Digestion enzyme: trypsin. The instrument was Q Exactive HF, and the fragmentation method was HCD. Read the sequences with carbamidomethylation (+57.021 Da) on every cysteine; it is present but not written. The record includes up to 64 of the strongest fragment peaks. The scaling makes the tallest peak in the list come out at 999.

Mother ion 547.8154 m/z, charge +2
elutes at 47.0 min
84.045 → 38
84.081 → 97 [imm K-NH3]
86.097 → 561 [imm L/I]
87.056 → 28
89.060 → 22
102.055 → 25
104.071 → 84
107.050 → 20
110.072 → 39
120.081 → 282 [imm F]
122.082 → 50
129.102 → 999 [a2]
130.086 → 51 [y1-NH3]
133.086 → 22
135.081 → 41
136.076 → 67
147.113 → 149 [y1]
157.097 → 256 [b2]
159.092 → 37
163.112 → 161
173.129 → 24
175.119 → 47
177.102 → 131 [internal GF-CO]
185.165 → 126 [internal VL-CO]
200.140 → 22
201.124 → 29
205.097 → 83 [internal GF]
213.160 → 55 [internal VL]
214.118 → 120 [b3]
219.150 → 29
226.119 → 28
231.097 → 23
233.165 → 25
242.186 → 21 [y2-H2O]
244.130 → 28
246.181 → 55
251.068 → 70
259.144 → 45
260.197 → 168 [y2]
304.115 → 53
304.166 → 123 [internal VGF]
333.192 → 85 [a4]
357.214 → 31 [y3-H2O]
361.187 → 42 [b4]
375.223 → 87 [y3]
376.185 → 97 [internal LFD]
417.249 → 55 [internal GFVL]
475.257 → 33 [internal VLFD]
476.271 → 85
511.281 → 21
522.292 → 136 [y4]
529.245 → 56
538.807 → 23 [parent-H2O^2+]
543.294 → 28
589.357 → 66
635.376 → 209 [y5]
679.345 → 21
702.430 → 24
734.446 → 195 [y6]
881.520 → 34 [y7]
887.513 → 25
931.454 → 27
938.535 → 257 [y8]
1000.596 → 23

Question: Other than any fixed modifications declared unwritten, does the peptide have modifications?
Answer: None.

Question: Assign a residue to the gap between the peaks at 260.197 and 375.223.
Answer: Here the gap is 115.026, a match for aspartate (D) with its residue mass of 115.027.

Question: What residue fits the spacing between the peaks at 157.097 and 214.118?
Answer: The gap is 57.021, which matches glycine (G), residue mass 57.021.

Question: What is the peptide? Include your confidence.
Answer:
1. GVGFVLFDLK [99%]

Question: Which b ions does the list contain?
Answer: b2, b3 and b4.

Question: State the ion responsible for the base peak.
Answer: That peak, m/z 129.102, is a2: the first 2 residues (GV), charge 1+, minus CO.

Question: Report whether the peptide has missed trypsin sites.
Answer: None were missed.